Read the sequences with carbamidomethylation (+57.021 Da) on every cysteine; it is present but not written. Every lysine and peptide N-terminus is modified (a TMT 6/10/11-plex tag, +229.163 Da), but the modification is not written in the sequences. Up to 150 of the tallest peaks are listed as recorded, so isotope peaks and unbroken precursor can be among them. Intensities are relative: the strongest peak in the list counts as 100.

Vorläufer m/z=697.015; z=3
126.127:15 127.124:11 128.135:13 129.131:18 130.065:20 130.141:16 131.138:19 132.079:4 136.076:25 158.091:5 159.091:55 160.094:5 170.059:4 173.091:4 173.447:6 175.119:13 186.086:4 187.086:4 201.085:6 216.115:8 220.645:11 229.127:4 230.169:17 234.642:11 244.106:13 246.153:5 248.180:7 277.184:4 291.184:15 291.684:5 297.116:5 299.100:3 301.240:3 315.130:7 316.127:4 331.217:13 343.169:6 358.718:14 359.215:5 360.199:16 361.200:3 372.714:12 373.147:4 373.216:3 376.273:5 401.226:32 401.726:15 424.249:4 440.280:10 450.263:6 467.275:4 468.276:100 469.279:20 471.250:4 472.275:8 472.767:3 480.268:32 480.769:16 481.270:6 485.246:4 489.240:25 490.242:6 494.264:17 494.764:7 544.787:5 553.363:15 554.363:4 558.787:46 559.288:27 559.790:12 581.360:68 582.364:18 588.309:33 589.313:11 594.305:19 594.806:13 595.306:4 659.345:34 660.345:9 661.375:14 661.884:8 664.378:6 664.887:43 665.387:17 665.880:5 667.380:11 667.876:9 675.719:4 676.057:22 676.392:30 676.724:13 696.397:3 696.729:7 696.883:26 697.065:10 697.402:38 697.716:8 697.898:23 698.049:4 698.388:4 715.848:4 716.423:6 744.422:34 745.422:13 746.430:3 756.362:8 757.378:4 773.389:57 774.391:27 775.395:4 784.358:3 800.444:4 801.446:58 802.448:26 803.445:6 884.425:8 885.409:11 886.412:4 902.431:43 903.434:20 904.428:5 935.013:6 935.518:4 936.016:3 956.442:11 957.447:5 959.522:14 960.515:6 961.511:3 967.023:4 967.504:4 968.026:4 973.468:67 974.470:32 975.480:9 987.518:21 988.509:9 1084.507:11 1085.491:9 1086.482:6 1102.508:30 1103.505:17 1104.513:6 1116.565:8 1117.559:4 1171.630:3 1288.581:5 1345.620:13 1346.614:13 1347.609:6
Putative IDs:
1. THLYGWEAENAVENAR	99%
Elemental formula: C89[13C]4H138N25[15N]O29 | Monoisotopic mass: 2088.0228 Da | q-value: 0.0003 | Precursor neutral mass: 2088.023 Da
Assigned peaks: y1 (175.119); y2 (246.153); y3 (360.199); y4 (489.240); y5 (588.309); y6 (659.345); y7 (773.389); y8 (902.431); y9 (973.468); y10 (1102.508); y11 (1288.581); y12 (1345.620); b1 (331.217); b2 (468.276); b2++ (234.642); b3 (581.360); b3++ (291.184); b4 (744.422); b4++ (372.714); b5 (801.446); b5++ (401.226); b6 (987.518); b6++ (494.264); b7 (1116.565); b7++ (558.787); b8++ (594.305); b10++ (715.848); y1-NH3 (158.091); y2-NH3 (229.127); y3-NH3 (343.169); y7-NH3 (756.362); y8-H2O (884.425); y8-NH3 (885.409); y9-NH3 (956.442); y10-H2O (1084.507); y10-NH3 (1085.491); b2-H2O (450.263); a2 (440.280); a3 (553.363); a4 (716.423); a6 (959.522); int EA-CO (173.091); int NA (186.086); int EA (201.085); int GW-CO (216.115); int GW (244.106); int AEN-H2O (297.116); int AEN (315.130); int WE (316.127); int GWE (373.147); imm Y (136.076); imm W (159.091); cleaved tag (230.169); reporter ion (126.127); reporter ion (127.124); reporter ion (128.135); reporter ion (129.131); reporter ion (130.141); reporter ion (131.138); imm W M+1 (160.094); b3++ M+1 (291.684); y3 M+1 (361.200); b4++ M+1 (373.216); b5++ M+1 (401.726); b2 M+1 (469.279); y4 M+1 (490.242); b6++ M+1 (494.764); a3 M+1 (554.363); b7++ M+1 (559.288); b7++ M+2 (559.790); b3 M+1 (582.364); y5 M+1 (589.313); b8++ M+1 (594.806); b8++ M+2 (595.306); y6 M+1 (660.345); b4 M+1 (745.422); b4 M+2 (746.430); y7 M+1 (774.391); y7 M+2 (775.395); b5 M+1 (802.448); b5 M+2 (803.445); y8-NH3 M+1 (886.412); y8 M+1 (903.434); y9-NH3 M+1 (957.447); y9 M+1 (974.470); y9 M+2 (975.480); y10 M+1 (1103.505); y10 M+2 (1104.513); b7 M+1 (1117.559); y12 M+1 (1346.614); y12 M+2 (1347.609)

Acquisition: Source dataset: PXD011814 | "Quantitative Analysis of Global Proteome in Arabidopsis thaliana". The sample is from Arabidopsis thaliana. Conditions of this sample: material: seedling. Proteins were cut into peptides with trypsin. Mass spectrometer Q Exactive, fragmentation HCD.